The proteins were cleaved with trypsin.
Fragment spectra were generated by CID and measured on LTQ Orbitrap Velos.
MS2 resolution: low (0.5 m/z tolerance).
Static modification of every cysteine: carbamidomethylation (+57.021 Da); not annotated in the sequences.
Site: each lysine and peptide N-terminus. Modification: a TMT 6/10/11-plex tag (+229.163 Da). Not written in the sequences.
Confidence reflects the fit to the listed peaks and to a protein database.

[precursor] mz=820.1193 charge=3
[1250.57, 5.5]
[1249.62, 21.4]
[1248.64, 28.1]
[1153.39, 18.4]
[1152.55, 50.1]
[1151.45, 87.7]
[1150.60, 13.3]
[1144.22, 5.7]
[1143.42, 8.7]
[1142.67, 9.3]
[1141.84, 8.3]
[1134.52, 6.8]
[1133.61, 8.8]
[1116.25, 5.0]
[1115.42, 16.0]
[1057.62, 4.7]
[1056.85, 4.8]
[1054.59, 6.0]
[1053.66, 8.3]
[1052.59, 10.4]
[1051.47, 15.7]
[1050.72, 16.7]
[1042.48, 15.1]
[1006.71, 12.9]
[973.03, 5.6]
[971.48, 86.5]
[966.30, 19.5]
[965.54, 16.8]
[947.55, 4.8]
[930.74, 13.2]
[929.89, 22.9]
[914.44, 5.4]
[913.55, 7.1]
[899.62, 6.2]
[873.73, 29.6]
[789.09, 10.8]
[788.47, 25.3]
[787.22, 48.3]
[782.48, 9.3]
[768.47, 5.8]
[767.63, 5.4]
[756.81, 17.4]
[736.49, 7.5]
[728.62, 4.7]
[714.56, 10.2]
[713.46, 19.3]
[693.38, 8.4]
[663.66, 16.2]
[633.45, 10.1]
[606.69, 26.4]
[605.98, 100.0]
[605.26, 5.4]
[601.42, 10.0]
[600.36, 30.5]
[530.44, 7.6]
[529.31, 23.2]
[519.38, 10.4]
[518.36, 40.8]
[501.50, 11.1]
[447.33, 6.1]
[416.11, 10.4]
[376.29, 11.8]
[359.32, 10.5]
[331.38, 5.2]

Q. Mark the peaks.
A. {"y1": 376.29, "y2": 447.33, "y3": 518.36, "y4": 633.45, "y7^2+": 605.98, "y8^2+": 663.66, "y10^2+": 756.81, "y12^2+": 873.73, "y13^2+": 929.89, "y14^2+": 965.54, "y16^2+": 1050.72, "b1": 359.32, "b2": 416.11, "b3": 529.31, "b4": 600.36, "b5": 713.46, "b7": 947.55, "b9": 1133.61, "b10": 1248.64, "b13^2+": 913.55, "b14^2+": 971.48, "b15^2+": 1006.71, "b6-H2O": 782.48, "y3 13C": 519.38, "b3 13C": 530.44, "b4 13C": 601.42, "b5 13C": 714.56, "b9 13C": 1134.52, "b10 13C": 1249.62}

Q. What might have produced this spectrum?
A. EGLALSFGEDYGKDAAK
Posterior probability: 99%
Alternative assignments: n/a

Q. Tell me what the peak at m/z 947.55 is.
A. The peak at m/z 947.55 is assigned to b7, which represents the first 7 residues (EGLALSF), charge 1+.

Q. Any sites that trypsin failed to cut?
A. Count: 1. Location: after K13.

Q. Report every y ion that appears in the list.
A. y1, y2, y3, y4, y7, y8, y10, y12, y13, y14 and y16.

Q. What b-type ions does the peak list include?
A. b1, b2, b3, b4, b5, b7, b9, b10, b13, b14 and b15.